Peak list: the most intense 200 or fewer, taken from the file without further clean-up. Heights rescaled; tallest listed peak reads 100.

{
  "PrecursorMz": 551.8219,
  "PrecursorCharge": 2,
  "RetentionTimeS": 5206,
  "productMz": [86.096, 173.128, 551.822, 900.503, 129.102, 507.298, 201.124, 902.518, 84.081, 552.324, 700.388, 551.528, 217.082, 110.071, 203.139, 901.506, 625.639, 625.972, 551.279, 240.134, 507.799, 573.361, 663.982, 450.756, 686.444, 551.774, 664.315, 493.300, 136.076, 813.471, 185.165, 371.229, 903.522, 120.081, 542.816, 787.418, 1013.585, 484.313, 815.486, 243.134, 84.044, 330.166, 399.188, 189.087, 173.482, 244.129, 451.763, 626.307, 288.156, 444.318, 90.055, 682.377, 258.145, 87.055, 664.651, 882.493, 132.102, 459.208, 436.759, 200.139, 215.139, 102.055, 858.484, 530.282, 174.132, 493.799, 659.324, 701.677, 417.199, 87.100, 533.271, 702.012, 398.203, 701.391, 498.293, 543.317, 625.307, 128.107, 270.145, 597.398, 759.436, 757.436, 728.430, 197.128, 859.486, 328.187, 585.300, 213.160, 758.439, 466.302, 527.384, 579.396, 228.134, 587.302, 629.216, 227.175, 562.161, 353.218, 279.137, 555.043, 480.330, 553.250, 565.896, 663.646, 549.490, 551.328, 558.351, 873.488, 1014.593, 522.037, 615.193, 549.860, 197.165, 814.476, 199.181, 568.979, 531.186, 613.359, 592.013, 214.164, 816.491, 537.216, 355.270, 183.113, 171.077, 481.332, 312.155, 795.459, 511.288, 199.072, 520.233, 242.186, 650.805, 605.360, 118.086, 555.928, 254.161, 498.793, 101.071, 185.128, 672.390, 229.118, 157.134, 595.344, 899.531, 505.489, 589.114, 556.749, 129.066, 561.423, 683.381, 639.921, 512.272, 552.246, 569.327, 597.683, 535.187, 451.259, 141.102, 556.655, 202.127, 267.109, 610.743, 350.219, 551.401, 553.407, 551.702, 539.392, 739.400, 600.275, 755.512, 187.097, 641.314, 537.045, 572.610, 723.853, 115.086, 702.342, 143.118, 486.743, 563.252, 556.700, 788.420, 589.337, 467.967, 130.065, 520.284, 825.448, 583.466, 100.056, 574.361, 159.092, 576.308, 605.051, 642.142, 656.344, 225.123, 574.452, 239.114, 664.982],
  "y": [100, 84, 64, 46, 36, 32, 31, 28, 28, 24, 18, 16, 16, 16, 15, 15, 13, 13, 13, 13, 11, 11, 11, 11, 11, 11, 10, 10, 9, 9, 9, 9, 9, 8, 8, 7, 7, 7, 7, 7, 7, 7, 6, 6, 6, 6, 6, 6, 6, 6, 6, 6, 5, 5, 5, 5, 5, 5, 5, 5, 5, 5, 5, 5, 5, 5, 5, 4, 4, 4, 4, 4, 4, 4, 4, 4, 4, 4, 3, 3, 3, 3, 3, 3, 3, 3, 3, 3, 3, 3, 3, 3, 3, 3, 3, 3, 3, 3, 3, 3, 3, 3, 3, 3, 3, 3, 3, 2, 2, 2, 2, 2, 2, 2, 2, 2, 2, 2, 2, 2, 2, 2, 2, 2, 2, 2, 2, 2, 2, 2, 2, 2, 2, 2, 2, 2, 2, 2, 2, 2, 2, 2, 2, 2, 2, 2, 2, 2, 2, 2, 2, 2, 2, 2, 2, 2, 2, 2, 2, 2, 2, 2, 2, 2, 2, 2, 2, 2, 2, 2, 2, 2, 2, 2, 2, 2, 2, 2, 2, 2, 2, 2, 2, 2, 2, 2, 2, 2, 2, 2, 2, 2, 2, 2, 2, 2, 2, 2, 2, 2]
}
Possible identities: {"SLSEIEKLLA": 0.99}
PTMs: none
Theoretical neutral mass: 1101.6281 Da
Mass error: +1.0 ppm
Intensity explained: 59%
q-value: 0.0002
Precursor neutral mass: 1101.629 Da
Order not fixed by the main ion series: S1-L2
Explained peaks: imm. E-H2O at 84.044, imm. K-NH3 at 84.081, imm. L/I at 86.096, imm. L/I isotope at 87.100, y1 at 90.055, imm. E at 102.055, a2 at 173.128, a2 isotope at 174.132, b2-H2O at 183.113, y2-H2O at 185.128, SE-CO internal at 189.087, SE-H2O internal at 199.072, LL-CO internal at 199.181, b2 at 201.124, b2 isotope at 202.127, y2 at 203.139, EI-CO internal at 215.139, SE internal at 217.082, EI-H2O internal at 225.123, LL internal at 227.175, EK-H2O internal at 240.134, KL internal at 242.186, EI internal at 243.134, EK internal at 258.145, b3-H2O at 270.145, b3 at 288.156, LSE-H2O internal at 312.155, LSE internal at 330.166, IEK-H2O internal at 353.218, KLL internal at 355.270, IEK internal at 371.229, b4-H2O at 399.188, b4 at 417.199, y4 at 444.318, b8^2+ at 450.756, b8^2+ isotope at 451.259, SEIE internal at 459.208, IEKL internal at 484.313, b9-H2O^2+ at 498.293, b9-H2O^2+ isotope at 498.793, b9^2+ at 507.298, b9^2+ isotope at 507.799, b5-H2O at 512.272, b5 at 530.282, p-H2O^2+ at 542.816, p-H2O^2+ isotope at 543.317, p^2+ at 551.822, p^2+ isotope at 552.324, y5 at 573.361, y5 isotope at 574.361, b6-H2O at 641.314, b6 at 659.324, y6 at 686.444, b7 at 787.418, b7 isotope at 788.420, y7 at 815.486, y7 isotope at 816.491, b8-H2O at 882.493, b8 at 900.503, b8 isotope at 901.506, y8 at 902.518, y8 isotope at 903.522, b9 at 1013.585, b9 isotope at 1014.593

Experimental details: Sample species: Homo sapiens. The sample: run type: fraction series; strain: SK-N-MC expressing HLA-A*02:01; material: cells; health: Ewing sarcoma; treatment: interferon gamma; dose: 100 IU/mL; time: 24 h; extract: HLA class I peptides (bb7.2 immunoprecipitation); fraction: 6. Undigested sample; no protease applied. Instrument: Orbitrap Fusion (fragmentation by HCD).